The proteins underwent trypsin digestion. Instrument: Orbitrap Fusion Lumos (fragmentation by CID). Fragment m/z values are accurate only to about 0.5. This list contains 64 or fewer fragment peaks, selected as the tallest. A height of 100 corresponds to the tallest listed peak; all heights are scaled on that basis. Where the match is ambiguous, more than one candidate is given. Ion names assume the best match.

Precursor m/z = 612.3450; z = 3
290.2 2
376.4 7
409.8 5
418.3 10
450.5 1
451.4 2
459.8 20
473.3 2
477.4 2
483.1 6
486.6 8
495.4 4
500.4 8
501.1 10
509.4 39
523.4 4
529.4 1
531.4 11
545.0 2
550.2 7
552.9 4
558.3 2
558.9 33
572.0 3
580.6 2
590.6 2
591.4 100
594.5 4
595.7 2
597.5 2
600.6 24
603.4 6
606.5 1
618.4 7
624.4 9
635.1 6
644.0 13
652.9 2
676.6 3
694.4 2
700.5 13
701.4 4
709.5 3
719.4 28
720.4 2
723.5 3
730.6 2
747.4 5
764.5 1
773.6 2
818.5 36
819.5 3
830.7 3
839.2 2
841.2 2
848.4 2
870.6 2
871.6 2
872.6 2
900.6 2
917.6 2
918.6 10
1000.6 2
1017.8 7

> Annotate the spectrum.
509.4	b8++
818.5	y7
558.9	b9++
719.4	y6
600.6	b10-H2O++
644.0	b11-H2O++
700.5	b12-H2O++
531.4	y4
918.6	b7
418.3	y3
500.4	b8-H2O++
618.4	y5
1017.8	b8
409.8	y7++
819.5	y7 isotope
676.6	b4
709.5	b12++
1000.6	b8-NH3
720.4	y6 isotope
917.6	y8

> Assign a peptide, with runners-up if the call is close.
{"[TMT6plex]-LSVFANGVVTSIQDR": "confident"}

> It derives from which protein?
ADP-ribosylation factor GTPase-activating protein 3 (ARFGAP3, Q9NP61), residues 499 to 513.

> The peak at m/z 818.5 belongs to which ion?
The annotation at m/z 818.5 is y7, which stands for the last 7 residues (VTSIQDR), charge 1+.

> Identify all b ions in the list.
b4, b7, b8, b9 and b12.

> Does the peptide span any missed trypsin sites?
No, none.